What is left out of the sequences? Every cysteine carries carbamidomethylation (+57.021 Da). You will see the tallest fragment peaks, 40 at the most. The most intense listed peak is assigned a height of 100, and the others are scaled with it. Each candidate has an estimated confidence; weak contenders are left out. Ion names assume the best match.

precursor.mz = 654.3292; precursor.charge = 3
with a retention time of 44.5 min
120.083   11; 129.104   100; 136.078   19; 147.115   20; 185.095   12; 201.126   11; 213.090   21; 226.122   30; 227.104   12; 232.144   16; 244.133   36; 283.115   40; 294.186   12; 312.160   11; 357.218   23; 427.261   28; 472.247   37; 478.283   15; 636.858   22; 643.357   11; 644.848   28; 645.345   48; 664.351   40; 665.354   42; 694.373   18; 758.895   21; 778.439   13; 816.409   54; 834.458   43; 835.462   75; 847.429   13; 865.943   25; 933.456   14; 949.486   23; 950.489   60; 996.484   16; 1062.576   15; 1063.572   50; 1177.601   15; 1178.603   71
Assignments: 129.104 is y1-H2O; 147.115 is y1; 213.090 is b2-H2O; 312.160 is b3-H2O; 472.247 is y9-NH3++; 636.858 is y12++; 694.373 is y13++; 758.895 is y14++; 816.409 is y15++; 847.429 is y8; 865.943 is y16++
ID: ETVDEDGRVLDDASQALK - 90%
Elemental formula: C80H133N23O34
Monoisotopic mass: 1959.9385 Da
Mass error: +13.9 ppm
Matched intensity: 29%
Bonds covered: 7 of 17
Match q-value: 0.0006
Protein: Endonuclease MutS2 (mutS2, A0AAW8RDT4)
Protein's organism: Carnobacterium divergens
Observed mass: 1959.966 Da
Another precursor seems to contribute: KDIDGLGEFVGR (2+, m/z 653.35): 232.144 is y2; 244.133 is b2; 357.218 is b3; 478.283 is y4; 664.351 is y6; 834.458 is y8; 949.486 is y9; 1062.576 is y10; 1177.601 is y11

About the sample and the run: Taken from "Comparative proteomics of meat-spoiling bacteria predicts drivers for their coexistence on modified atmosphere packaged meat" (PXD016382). Experimental condition: material: bacterial cells; medium: meat simulation medium; time: exponential growth phase. Proteins were digested with trypsin. The spectra come from Q Exactive HF-X, and fragmentation was by HCD.